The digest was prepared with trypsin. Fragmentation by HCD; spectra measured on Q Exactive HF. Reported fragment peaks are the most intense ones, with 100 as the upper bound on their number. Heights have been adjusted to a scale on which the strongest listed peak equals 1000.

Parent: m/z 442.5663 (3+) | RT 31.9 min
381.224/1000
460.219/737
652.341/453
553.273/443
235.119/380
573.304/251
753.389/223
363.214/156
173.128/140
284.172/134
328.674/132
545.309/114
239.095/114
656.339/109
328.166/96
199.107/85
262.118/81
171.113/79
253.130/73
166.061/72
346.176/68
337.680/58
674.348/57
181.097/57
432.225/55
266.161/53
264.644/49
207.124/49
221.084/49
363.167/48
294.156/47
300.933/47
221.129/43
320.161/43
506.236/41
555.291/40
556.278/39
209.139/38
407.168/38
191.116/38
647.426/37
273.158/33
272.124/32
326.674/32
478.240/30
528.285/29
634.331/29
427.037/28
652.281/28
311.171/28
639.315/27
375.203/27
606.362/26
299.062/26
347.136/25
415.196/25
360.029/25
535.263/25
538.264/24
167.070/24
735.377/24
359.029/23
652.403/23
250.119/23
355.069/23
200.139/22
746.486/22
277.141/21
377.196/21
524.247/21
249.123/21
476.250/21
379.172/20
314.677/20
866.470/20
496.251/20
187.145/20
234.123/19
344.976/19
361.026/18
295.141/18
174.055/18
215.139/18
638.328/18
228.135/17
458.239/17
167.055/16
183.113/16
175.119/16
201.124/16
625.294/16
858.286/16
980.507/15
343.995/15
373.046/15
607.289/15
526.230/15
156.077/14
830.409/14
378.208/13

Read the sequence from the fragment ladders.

The precursor m/z of 442.5663 at charge 3+ translates to a neutral mass of 1324.677 Da.

For the y series, read from the C-terminus and start from water plus a proton (19.018):
y2 284.172: +265.154 = maybe H + K; order not shown
y3 381.224: +97.052 = P
y4 496.251: +115.027 = D
y5 553.273: +57.022 = G
y6 652.341: +99.068 = V
y7 753.389: +101.048 = T
y8 866.470: +113.081 = L/I
y9 980.507: +114.037 = N
Interval from the last y ion to the full peptide (MH+): 345.18 = a gap, left open

b ladder from the N-terminus, baseline proton = 1.007:
b2 199.107: +198.100 = maybe P + T; order not shown
b3 346.176: +147.069 = F
b4 460.219: +114.043 = N
b5 573.304: +113.085 = L/I
b6 674.348: +101.044 = T

Partial sequence: [198.100]FNLTVGDP[265.154]. Leu and Ile weigh the same, so both are written L.

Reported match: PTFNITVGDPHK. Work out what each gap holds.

- PT: calculated 198.100, observed 198.100
- HK: calculated 265.154, observed 265.154
The peptide's calculated mass is 1324.678 Da.

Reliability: 99%
What each peak is:
  381.224 y3
  460.219 b4
  652.341 y6
  553.273 y5
  235.119 internal-PH
  573.304 b5
  753.389 y7
  363.214 y3-H2O
  173.128 internal-TV-CO
  284.172 y2
  545.309 a5
  656.339 b6-H2O
  328.166 b3-H2O
  199.107 b2
  262.118 internal-FN
  171.113 a2
  346.176 b3
  674.348 b6
  181.097 b2-H2O
  432.225 a4
  266.161 y2-H2O
  207.124 internal-PH-CO
  363.167 internal-TFN
  221.129 internal-TF-CO
  555.291 b5-H2O
  556.278 b5-NH3
  407.168 internal-GDPH
  191.116 y3 2+
  272.124 internal-VGD
  326.674 y6 2+
  478.240 y4-H2O
  634.331 y6-H2O
  375.203 internal-FNI
  535.263 y5-H2O
  735.377 y7-H2O
  200.139 internal-NI-CO
  277.141 y5 2+
  377.196 y7 2+
  249.123 internal-TF
  476.250 internal-TFNI
  866.470 y8
  496.251 y4
  187.145 internal-IT-CO
  234.123 internal-FN-CO
  215.139 internal-IT
  228.135 internal-NI
  183.113 internal-TV-H2O
  201.124 internal-TV
  980.507 y9